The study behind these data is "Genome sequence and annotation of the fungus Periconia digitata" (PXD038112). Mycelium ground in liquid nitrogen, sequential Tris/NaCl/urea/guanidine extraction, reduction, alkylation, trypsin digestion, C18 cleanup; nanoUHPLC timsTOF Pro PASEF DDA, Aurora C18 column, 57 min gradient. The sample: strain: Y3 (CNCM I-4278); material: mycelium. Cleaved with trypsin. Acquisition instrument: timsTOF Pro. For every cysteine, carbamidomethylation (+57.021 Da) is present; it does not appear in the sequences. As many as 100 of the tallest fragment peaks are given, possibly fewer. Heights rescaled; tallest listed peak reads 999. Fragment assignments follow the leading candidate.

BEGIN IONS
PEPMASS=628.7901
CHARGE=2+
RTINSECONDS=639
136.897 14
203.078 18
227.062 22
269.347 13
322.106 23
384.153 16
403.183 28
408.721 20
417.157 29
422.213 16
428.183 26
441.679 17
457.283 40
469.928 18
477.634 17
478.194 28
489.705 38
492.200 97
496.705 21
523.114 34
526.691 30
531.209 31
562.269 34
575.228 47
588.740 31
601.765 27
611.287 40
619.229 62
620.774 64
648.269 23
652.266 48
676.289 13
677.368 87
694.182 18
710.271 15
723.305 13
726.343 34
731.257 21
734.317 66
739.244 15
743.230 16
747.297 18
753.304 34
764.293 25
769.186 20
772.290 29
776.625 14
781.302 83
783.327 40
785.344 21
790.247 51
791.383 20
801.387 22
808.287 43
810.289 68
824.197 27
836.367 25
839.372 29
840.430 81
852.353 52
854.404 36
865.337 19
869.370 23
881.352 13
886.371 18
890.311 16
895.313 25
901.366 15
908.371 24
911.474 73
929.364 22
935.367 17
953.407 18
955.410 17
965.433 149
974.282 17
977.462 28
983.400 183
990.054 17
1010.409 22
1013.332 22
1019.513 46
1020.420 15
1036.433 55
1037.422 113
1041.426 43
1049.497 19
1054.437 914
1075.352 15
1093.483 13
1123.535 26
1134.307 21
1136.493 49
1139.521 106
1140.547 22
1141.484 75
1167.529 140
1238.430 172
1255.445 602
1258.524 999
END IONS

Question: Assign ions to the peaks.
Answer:
726.343 → y7
854.404 → y8 +Q
403.183 → b4
783.327 → b7 +QDH
983.400 → b9 +EA
492.200 → b9^2
1054.437 → b10 +A
1167.529 → b11 +I
965.433 → y9-18
1036.433 → b10-18
1037.422 → b10-17
955.410 → a9

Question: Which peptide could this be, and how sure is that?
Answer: TTAEQDHEAAIA
Estimated confidence: high, 98%
Other contenders: none

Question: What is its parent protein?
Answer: Uncharacterized protein (PDIGIT_LOCUS4824, A0A9W4XNP3), residues 1459 to 1470.

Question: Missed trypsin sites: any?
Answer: No missed cleavages.

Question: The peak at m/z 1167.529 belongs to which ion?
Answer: The ion observed at m/z 1167.529 is b11. It represents the first 11 residues (TTAEQDHEAAI), charge 1+.